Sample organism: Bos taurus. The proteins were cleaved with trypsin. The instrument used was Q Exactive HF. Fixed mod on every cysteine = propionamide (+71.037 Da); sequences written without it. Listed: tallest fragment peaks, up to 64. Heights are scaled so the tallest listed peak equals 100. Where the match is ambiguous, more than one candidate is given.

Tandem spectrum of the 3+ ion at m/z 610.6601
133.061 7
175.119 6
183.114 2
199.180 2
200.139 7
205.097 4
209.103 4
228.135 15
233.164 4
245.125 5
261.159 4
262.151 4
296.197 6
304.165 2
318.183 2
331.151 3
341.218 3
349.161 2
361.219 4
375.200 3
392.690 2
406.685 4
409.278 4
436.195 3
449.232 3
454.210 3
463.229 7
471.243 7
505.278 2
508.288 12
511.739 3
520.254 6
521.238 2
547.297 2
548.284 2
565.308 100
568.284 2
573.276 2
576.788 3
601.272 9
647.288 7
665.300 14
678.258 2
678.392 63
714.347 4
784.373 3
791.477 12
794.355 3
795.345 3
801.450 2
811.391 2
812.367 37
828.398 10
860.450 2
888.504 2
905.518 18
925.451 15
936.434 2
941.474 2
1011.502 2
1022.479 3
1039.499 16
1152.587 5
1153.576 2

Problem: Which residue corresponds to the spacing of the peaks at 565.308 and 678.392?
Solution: The peaks are 113.084 apart, matching leucine or isoleucine (L/I) with residue mass 113.084.

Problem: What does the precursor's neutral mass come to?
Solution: That works out to 1828.958 Da: (m/z − 1.00728) × 3.

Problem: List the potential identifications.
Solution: NPHASSAFLNLIGFVSR (almost certain)

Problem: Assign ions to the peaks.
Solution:
ion	m/z
y1	175.119
int(LN-CO)	200.139
int(GF)	205.097
int(HA)	209.103
int(LN)	228.135
int(FL-CO)	233.164
y2-NH3	245.125
int(FL)	261.159
y2	262.151
int(GFV)	304.165
int(IGF)	318.183
b3-H2O	331.151
int(LNL)	341.218
b3	349.161
y3	361.219
int(FLN)	375.200
b8++	406.685
b9++	463.229
y4	508.288
b10-NH3++	511.739
b10++	520.254
y5-H2O	547.297
y5-NH3	548.284
y5	565.308
b11-NH3++	568.284
b11++	576.788
b7-H2O	647.288
b7	665.300
y6	678.392
a8	784.373
y7	791.477
b8-H2O	794.355
b8-NH3	795.345
b8	812.367
y8	905.518
b9	925.451
a10	1011.502
b10	1039.499
b11	1152.587

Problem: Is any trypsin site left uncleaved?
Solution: No.

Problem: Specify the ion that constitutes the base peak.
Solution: m/z 565.308 is identified as y5, representing the last 5 residues (GFVSR), charge 1+.

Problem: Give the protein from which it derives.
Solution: Biliverdin reductase A (BLVRA, A0AAA9T1Q1), residues 53 to 69.